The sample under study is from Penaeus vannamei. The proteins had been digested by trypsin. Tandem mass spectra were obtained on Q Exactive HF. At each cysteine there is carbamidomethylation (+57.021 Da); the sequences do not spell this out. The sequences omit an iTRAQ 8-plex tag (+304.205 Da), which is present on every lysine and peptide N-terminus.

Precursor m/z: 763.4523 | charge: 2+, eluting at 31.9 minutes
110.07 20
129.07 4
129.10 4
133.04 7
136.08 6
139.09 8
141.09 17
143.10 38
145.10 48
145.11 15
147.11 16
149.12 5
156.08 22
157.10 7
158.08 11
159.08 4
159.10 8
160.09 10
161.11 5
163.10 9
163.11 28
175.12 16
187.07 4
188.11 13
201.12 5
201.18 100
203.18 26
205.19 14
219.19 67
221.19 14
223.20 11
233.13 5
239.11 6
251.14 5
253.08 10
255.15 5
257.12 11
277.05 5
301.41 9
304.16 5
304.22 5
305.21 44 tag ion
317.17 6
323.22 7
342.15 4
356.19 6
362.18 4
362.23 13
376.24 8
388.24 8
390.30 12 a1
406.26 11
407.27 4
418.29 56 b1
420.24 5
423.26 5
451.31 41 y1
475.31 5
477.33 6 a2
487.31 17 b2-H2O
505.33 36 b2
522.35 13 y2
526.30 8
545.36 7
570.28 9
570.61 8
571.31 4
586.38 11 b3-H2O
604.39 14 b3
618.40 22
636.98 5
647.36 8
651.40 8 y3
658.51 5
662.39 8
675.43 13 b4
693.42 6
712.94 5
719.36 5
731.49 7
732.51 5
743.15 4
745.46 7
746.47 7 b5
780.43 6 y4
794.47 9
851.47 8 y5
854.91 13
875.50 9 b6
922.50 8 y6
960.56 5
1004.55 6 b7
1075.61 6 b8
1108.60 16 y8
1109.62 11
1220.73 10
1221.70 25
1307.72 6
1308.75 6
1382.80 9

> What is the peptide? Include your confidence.
#1 ISVAAEEAK (confidence 0.99)

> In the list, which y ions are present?
y1, y2, y3, y4, y5, y6 and y8.